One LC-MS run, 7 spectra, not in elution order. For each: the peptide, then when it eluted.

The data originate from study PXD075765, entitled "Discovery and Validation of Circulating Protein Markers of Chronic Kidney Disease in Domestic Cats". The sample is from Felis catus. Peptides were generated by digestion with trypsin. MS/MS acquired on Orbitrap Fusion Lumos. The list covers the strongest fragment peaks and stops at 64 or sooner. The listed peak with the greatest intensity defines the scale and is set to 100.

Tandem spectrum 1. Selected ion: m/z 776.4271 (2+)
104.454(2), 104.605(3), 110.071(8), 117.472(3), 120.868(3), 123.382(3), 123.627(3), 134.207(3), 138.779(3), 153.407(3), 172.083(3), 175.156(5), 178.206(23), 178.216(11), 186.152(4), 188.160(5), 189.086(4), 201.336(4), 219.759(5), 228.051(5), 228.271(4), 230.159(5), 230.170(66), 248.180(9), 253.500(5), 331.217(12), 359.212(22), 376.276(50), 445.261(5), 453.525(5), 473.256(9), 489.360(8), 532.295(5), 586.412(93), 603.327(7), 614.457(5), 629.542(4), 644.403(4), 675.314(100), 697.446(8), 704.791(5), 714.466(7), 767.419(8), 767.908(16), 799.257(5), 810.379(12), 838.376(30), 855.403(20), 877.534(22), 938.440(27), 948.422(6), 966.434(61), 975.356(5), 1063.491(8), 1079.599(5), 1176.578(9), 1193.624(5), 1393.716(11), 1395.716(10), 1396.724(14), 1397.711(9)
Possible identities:
#1 [+229.1629]-ENSDYQPIK[+229.1629] | firm
Fragment assignments:
104.454(2) ?, 104.605(3) ?, 110.071(8) ?, 117.472(3) ?, 120.868(3) ?, 123.382(3) ?, 123.627(3) ?, 134.207(3) ?, 138.779(3) ?, 153.407(3) ?, 172.083(3) ?, 175.156(5) ?, 178.206(23) ?, 178.216(11) ?, 186.152(4) ?, 188.160(5) ?, 189.086(4) ?, 201.336(4) ?, 219.759(5) ?, 228.051(5) ?, 228.271(4) ?, 230.159(5) ?, 230.170(66) whole tag, 248.180(9) ?, 253.500(5) ?, 331.217(12) a1, 359.212(22) b1, 376.276(50) y1, 445.261(5) a2, 453.525(5) ?, 473.256(9) b2, 489.360(8) y2, 532.295(5) a3, 586.412(93) y3, 603.327(7) ?, 614.457(5) ?, 629.542(4) ?, 644.403(4) ?, 675.314(100) b4, 697.446(8) y4-17, 704.791(5) ?, 714.466(7) y4, 767.419(8) precursor-18^2, 767.908(16) precursor-17^2, 799.257(5) ?, 810.379(12) a5, 838.376(30) b5, 855.403(20) ?, 877.534(22) y5, 938.440(27) a6, 948.422(6) b6-18, 966.434(61) b6, 975.356(5) ?, 1063.491(8) b7, 1079.599(5) y7, 1176.578(9) b8, 1193.624(5) y8, 1393.716(11) ?, 1395.716(10) ?, 1396.724(14) ?, 1397.711(9) ?
Eluted at 41.8 min

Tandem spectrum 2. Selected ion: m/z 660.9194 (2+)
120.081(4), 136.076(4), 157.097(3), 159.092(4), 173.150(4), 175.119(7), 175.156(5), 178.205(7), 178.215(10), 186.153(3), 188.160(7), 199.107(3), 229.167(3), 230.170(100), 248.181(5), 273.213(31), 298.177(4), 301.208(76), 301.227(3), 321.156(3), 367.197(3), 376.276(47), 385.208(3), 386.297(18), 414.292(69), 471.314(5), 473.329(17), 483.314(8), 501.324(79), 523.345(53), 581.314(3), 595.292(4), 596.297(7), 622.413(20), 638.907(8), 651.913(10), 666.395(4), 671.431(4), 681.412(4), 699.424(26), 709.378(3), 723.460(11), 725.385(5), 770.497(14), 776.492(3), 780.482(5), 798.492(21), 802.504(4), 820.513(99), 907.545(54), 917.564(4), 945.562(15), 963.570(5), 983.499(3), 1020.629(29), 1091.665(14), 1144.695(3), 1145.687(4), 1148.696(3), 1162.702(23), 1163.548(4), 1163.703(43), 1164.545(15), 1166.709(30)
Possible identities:
#1 [+229.1629]-ALSPTVFK[+229.1629] | firm
Fragment assignments:
120.081(4) imm F, 136.076(4) ?, 157.097(3) ?, 159.092(4) ?, 173.150(4) ?, 175.119(7) ?, 175.156(5) ?, 178.205(7) ?, 178.215(10) ?, 186.153(3) ?, 188.160(7) ?, 199.107(3) PT internal, 229.167(3) ?, 230.170(100) whole tag, 248.181(5) ?, 273.213(31) a1, 298.177(4) LSP internal, 301.208(76) b1, 301.227(3) ?, 321.156(3) ?, 367.197(3) ?, 376.276(47) y1, 385.208(3) SPTV internal, 386.297(18) a2, 414.292(69) b2, 471.314(5) ?, 473.329(17) a3, 483.314(8) b3-18, 501.324(79) b3, 523.345(53) y2, 581.314(3) ?, 595.292(4) ?, 596.297(7) ?, 622.413(20) y3, 638.907(8) ?, 651.913(10) precursor-18^2, 666.395(4) ?, 671.431(4) a5, 681.412(4) b5-18, 699.424(26) b5, 709.378(3) ?, 723.460(11) y4, 725.385(5) ?, 770.497(14) a6, 776.492(3) ?, 780.482(5) b6-18, 798.492(21) b6, 802.504(4) y5-18, 820.513(99) y5, 907.545(54) y6, 917.564(4) a7, 945.562(15) b7, 963.570(5) ?, 983.499(3) ?, 1020.629(29) y7, 1091.665(14) ?, 1144.695(3) ?, 1145.687(4) ?, 1148.696(3) ?, 1162.702(23) ?, 1163.548(4) ?, 1163.703(43) ?, 1164.545(15) ?, 1166.709(30) ?
Eluted at 85.1 min

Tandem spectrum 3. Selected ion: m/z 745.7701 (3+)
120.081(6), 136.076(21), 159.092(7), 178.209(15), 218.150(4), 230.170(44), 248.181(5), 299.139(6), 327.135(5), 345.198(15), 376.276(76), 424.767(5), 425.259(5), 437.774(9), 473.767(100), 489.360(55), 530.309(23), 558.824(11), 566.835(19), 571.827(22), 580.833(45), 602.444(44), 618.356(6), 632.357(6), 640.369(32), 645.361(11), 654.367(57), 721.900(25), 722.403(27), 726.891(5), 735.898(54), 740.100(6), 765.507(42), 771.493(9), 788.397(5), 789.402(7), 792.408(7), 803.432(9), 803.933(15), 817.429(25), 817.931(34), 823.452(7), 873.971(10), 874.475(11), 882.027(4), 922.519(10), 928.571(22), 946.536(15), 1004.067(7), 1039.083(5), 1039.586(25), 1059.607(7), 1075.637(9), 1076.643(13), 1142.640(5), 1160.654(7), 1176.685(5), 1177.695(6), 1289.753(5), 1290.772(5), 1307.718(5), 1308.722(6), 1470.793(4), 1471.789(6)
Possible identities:
#1 [+229.1629]-DEK[+229.1629]DLTFYYLIK[+229.1629] | firm
Fragment assignments:
120.081(6) imm F, 136.076(21) imm Y, 159.092(7) ?, 178.209(15) ?, 218.150(4) ?, 230.170(44) whole tag, 248.181(5) ?, 299.139(6) YY-28 internal, 327.135(5) YY internal, 345.198(15) b1, 376.276(76) y1, 424.767(5) ?, 425.259(5) ?, 437.774(9) ?, 473.767(100) b4^2, 489.360(55) y2, 530.309(23) b5^2, 558.824(11) ?, 566.835(19) ?, 571.827(22) b6-18^2, 580.833(45) b6^2, 602.444(44) y3, 618.356(6) ?, 632.357(6) ?, 640.369(32) ?, 645.361(11) b7-18^2, 654.367(57) b7^2, 721.900(25) ?, 722.403(27) ?, 726.891(5) b8-18^2, 735.898(54) b8^2, 740.100(6) precursor-17^3, 765.507(42) y4, 771.493(9) ?, 788.397(5) ?, 789.402(7) ?, 792.408(7) ?, 803.432(9) ?, 803.933(15) ?, 817.429(25) b9^2, 817.931(34) b9^2+i, 823.452(7) ?, 873.971(10) b10^2, 874.475(11) b10^2+i, 882.027(4) ?, 922.519(10) ?, 928.571(22) y5, 946.536(15) ?, 1004.067(7) ?, 1039.083(5) ?, 1039.586(25) ?, 1059.607(7) b5, 1075.637(9) y6, 1076.643(13) ?, 1142.640(5) b6-18, 1160.654(7) b6, 1176.685(5) y7, 1177.695(6) y7+i, 1289.753(5) ?, 1290.772(5) ?, 1307.718(5) b7, 1308.722(6) b7+i, 1470.793(4) b8, 1471.789(6) b8+i
Eluted at 128.8 min

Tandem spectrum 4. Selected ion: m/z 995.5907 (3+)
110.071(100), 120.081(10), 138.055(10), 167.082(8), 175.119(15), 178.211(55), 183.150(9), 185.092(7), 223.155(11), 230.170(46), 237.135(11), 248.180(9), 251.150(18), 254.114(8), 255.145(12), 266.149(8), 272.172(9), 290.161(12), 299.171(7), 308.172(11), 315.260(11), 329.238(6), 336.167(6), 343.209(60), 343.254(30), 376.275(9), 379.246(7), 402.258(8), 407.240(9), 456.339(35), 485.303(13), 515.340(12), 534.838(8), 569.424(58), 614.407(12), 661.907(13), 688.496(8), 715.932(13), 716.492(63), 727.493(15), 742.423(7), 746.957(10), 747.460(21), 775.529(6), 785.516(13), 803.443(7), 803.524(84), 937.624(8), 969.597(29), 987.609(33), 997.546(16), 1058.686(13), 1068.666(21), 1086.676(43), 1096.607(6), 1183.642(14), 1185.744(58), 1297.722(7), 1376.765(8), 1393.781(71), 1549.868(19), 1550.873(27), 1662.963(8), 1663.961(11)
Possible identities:
#1 [+229.1629]-LLLFSPSVVHLGVPLSVGLQLQDAPR | firm
Fragment assignments:
110.071(100) imm H, 120.081(10) imm F, 138.055(10) ?, 167.082(8) SP-18 internal, 175.119(15) y1, 178.211(55) ?, 183.150(9) ?, 185.092(7) SP internal, 223.155(11) HL-28 internal, 230.170(46) whole tag, 237.135(11) VH internal, 248.180(9) ?, 251.150(18) HL internal, 254.114(8) ?, 255.145(12) y2-17, 266.149(8) ?, 272.172(9) y2, 290.161(12) ?, 299.171(7) GLQ internal, 308.172(11) HLG internal, 315.260(11) a1, 329.238(6) ?, 336.167(6) ?, 343.209(60) y3, 343.254(30) b1, 376.275(9) ?, 379.246(7) ?, 402.258(8) ?, 407.240(9) VHLG internal, 456.339(35) b2, 485.303(13) ?, 515.340(12) ?, 534.838(8) ?, 569.424(58) b3, 614.407(12) ?, 661.907(13) b10^2, 688.496(8) a4, 715.932(13) ?, 716.492(63) b4, 727.493(15) ?, 742.423(7) ?, 746.957(10) b12^2, 747.460(21) ?, 775.529(6) a5, 785.516(13) b5-18, 803.443(7) ?, 803.524(84) b5, 937.624(8) ?, 969.597(29) b7-18, 987.609(33) b7, 997.546(16) y9, 1058.686(13) a8, 1068.666(21) b8-18, 1086.676(43) b8, 1096.607(6) y10, 1183.642(14) y11, 1185.744(58) b9, 1297.722(7) ?, 1376.765(8) y13-17, 1393.781(71) y13, 1549.868(19) y15, 1550.873(27) y15+i, 1662.963(8) y16, 1663.961(11) y16+i
Eluted at 150.9 min

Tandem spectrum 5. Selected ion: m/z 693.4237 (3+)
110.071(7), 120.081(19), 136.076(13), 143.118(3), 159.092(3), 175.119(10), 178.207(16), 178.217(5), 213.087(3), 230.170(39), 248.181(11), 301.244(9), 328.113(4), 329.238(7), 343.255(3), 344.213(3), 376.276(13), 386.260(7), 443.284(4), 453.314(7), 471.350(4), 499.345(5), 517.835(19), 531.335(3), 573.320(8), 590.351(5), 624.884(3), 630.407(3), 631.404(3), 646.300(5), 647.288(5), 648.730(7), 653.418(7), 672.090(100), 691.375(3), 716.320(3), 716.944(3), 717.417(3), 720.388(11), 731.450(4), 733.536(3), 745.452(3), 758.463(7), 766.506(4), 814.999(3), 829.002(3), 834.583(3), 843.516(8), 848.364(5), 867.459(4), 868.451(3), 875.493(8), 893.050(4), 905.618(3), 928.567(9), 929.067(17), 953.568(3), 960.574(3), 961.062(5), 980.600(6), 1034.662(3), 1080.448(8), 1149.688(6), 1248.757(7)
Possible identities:
#1 [+229.1629]-VGLM[+15.9949]AIVDEATK[+229.1629]K[+229.1629] | firm
Fragment assignments:
110.071(7) ?, 120.081(19) ?, 136.076(13) ?, 143.118(3) ?, 159.092(3) ?, 175.119(10) ?, 178.207(16) ?, 178.217(5) ?, 213.087(3) ?, 230.170(39) whole tag, 248.181(11) ?, 301.244(9) a1, 328.113(4) ?, 329.238(7) b1, 343.255(3) ?, 344.213(3) ?, 376.276(13) y1, 386.260(7) b2, 443.284(4) ?, 453.314(7) y4^2, 471.350(4) a3, 499.345(5) b3, 517.835(19) y5^2, 531.335(3) ?, 573.320(8) ?, 590.351(5) ?, 624.884(3) y7^2, 630.407(3) ?, 631.404(3) ?, 646.300(5) ?, 647.288(5) ?, 648.730(7) ?, 653.418(7) b5-64, 672.090(100) precursor-64^3, 691.375(3) ?, 716.320(3) ?, 716.944(3) y9^2, 717.417(3) b5, 720.388(11) ?, 731.450(4) ?, 733.536(3) y2, 745.452(3) ?, 758.463(7) ?, 766.506(4) b6-64, 814.999(3) ?, 829.002(3) ?, 834.583(3) y3, 843.516(8) ?, 848.364(5) ?, 867.459(4) ?, 868.451(3) ?, 875.493(8) ?, 893.050(4) ?, 905.618(3) y4, 928.567(9) ?, 929.067(17) ?, 953.568(3) ?, 960.574(3) ?, 961.062(5) ?, 980.600(6) b8-64, 1034.662(3) y5, 1080.448(8) ?, 1149.688(6) y6, 1248.757(7) y7
Eluted at 116.9 min

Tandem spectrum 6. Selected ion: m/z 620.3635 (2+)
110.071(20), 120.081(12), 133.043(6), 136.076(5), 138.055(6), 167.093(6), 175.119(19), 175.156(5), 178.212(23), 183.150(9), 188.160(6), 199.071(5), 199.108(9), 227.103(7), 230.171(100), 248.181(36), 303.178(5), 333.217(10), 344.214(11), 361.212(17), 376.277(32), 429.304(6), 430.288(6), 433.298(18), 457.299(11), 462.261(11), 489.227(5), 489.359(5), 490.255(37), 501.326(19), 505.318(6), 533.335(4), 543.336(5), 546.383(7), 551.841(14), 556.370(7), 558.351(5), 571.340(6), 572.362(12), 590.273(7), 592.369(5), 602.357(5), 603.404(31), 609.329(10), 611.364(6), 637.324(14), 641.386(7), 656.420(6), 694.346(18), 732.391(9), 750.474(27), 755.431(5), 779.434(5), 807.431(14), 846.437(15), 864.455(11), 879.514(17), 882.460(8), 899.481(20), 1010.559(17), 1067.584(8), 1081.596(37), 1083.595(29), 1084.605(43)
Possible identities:
#1 [+229.1629]-MEFGLGK[+229.1629] | firm
Fragment assignments:
110.071(20) ?, 120.081(12) imm F, 133.043(6) ?, 136.076(5) ?, 138.055(6) ?, 167.093(6) ?, 175.119(19) ?, 175.156(5) ?, 178.212(23) ?, 183.150(9) ?, 188.160(6) ?, 199.071(5) ?, 199.108(9) ?, 227.103(7) ?, 230.171(100) whole tag, 248.181(36) ?, 303.178(5) ?, 333.217(10) a1, 344.214(11) ?, 361.212(17) b1, 376.277(32) y1, 429.304(6) ?, 430.288(6) ?, 433.298(18) y2, 457.299(11) ?, 462.261(11) a2, 489.227(5) ?, 489.359(5) ?, 490.255(37) b2, 501.326(19) ?, 505.318(6) ?, 533.335(4) ?, 543.336(5) ?, 546.383(7) y3, 551.841(14) ?, 556.370(7) ?, 558.351(5) ?, 571.340(6) ?, 572.362(12) ?, 590.273(7) ?, 592.369(5) ?, 602.357(5) ?, 603.404(31) y4, 609.329(10) a3, 611.364(6) precursor-18^2, 637.324(14) b3, 641.386(7) ?, 656.420(6) ?, 694.346(18) b4, 732.391(9) ?, 750.474(27) y5, 755.431(5) ?, 779.434(5) a5, 807.431(14) b5, 846.437(15) b6-18, 864.455(11) b6, 879.514(17) y6, 882.460(8) ?, 899.481(20) ?, 1010.559(17) ?, 1067.584(8) ?, 1081.596(37) ?, 1083.595(29) ?, 1084.605(43) ?
Eluted at 90.6 min

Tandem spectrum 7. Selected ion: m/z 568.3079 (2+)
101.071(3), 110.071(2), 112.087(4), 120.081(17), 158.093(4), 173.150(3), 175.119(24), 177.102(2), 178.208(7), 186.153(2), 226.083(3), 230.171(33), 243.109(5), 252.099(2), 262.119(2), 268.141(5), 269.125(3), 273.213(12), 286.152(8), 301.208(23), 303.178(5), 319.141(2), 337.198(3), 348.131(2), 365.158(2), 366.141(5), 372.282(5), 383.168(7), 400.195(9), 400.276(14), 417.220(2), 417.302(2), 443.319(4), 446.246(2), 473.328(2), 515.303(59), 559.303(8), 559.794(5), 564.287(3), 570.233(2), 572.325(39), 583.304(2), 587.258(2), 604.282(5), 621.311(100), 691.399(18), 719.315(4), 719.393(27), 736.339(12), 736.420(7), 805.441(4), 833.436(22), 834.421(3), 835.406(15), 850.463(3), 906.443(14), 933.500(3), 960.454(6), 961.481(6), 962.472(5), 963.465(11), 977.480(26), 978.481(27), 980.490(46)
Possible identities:
#1 [+229.1629]-AVDGFNQR | firm
Fragment assignments:
101.071(3) imm Q, 110.071(2) ?, 112.087(4) imm R-17, 120.081(17) imm F, 158.093(4) y1-17, 173.150(3) ?, 175.119(24) y1, 177.102(2) ?, 178.208(7) ?, 186.153(2) ?, 226.083(3) ?, 230.171(33) whole tag, 243.109(5) NQ internal, 252.099(2) ?, 262.119(2) FN internal, 268.141(5) ?, 269.125(3) ?, 273.213(12) a1, 286.152(8) y2-17, 301.208(23) b1, 303.178(5) y2, 319.141(2) GFN internal, 337.198(3) ?, 348.131(2) ?, 365.158(2) ?, 366.141(5) ?, 372.282(5) a2, 383.168(7) ?, 400.195(9) y3-17, 400.276(14) b2, 417.220(2) y3, 417.302(2) ?, 443.319(4) ?, 446.246(2) ?, 473.328(2) ?, 515.303(59) b3, 559.303(8) precursor-18^2, 559.794(5) precursor-17^2, 564.287(3) y4, 570.233(2) ?, 572.325(39) b4, 583.304(2) ?, 587.258(2) ?, 604.282(5) y5-17, 621.311(100) y5, 691.399(18) a5, 719.315(4) y6-17, 719.393(27) b5, 736.339(12) y6, 736.420(7) ?, 805.441(4) a6, 833.436(22) b6, 834.421(3) ?, 835.406(15) y7, 850.463(3) ?, 906.443(14) ?, 933.500(3) ?, 960.454(6) ?, 961.481(6) ?, 962.472(5) ?, 963.465(11) ?, 977.480(26) ?, 978.481(27) ?, 980.490(46) ?
Eluted at 27.4 min